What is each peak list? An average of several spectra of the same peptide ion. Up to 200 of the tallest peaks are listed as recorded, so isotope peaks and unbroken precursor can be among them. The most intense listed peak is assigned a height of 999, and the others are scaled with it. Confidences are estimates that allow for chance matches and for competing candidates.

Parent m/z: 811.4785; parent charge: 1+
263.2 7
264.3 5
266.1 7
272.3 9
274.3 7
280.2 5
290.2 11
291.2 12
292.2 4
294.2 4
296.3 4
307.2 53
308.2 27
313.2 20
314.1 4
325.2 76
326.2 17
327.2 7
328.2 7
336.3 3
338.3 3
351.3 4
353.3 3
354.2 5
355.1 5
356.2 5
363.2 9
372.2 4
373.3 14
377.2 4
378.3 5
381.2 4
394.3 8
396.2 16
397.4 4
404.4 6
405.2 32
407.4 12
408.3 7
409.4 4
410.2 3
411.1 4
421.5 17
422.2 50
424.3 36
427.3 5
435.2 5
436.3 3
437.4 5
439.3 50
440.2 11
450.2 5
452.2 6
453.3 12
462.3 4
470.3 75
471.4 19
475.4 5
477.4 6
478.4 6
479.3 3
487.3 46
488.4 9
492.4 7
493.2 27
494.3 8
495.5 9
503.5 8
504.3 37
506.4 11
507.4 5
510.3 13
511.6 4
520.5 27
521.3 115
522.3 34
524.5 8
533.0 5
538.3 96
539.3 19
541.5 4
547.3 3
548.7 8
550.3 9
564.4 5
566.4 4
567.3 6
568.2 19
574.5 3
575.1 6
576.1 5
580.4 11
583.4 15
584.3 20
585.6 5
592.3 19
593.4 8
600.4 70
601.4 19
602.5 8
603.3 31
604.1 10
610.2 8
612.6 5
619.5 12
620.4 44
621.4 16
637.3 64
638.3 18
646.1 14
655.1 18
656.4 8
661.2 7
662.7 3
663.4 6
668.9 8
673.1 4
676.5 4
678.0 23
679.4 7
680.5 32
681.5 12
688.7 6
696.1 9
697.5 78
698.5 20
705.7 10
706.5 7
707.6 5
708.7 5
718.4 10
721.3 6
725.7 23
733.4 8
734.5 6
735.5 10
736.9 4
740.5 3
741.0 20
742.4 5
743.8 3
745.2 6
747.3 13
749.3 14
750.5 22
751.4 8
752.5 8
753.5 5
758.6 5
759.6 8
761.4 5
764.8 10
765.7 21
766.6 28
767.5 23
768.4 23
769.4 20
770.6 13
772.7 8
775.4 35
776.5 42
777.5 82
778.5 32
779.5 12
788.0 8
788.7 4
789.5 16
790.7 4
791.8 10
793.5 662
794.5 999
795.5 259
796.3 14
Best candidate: NPINVVR
Confidence in the match: confident, 99%
Other possibilities: -
Mods: none
Chemical formula: C35H62N12O10
Monoisotopic mass: 810.4712 Da
Bonds covered: 1 of 6
Protein match: Small ribosomal subunit protein uS5 (rpsE, P0A7W1)
Position in protein: 132-138
Organism: Escherichia coli
Residues whose order the peaks leave open: N1-V5, V6-R7
Fragment matches:
521.3 → b5-NH3
522.3 → b5-NH3 iso1
538.3 → b5
539.3 → b5 iso1
793.5 → prec-H2O
794.5 → prec-NH3

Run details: Sample: Escherichia coli. Fragmentation type: CID. Fragments were measured at unit resolution, so match them within 0.5 m/z.